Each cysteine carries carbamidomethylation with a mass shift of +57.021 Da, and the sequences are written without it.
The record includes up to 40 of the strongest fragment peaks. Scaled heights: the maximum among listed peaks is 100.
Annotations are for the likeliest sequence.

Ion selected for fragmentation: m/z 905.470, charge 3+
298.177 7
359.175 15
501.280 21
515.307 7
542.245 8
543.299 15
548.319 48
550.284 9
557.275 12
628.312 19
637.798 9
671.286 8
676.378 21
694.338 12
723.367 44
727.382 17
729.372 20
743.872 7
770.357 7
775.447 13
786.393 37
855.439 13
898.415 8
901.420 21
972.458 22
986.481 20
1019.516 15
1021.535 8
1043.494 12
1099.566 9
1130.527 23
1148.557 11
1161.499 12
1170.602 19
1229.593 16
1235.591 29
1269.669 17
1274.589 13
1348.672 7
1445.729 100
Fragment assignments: 1445.729: y12+, 548.319: y4+, 723.367: y12++, 1235.591: y10+, 676.378: y5+, 986.481: b10+, 1170.602: b12+, 1269.669: b13+, 727.382: b7+, 543.299: b5+, 1019.516: y8+, 855.439: b9+, 775.447: y6+, 557.275: int PSGAML, 1148.557: y9+, 1099.566: b11+, 542.245: int PLSED, 671.286: int PLSEDE, 1348.672: y11+, 298.177: int LPS
First choice: LMQGLPSGAMLAVPLSEDEVQPYLR (0.99)
Modified residues: none
Calculated mass: 2713.3819 Da
Backbone bonds with an ion: 14 of 24
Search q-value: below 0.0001
Protein match: Polyketide synthase type I (MXAN_3621, Q1D6B5)
Location: 694-718
Precursor neutral mass: 2713.388 Da
Order not fixed by the main ion series: L1-L5, P6-S7, G8-A9, D18-E19, P22-R25

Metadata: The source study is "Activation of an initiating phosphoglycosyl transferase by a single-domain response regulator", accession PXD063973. The sample was prepared from Myxococcus xanthus DK 1622. The sample: strain: DK1622 background; material: cells. The peptides come from proteins digested with trypsin. Data were collected with HCD fragmentation on Orbitrap Exploris 480.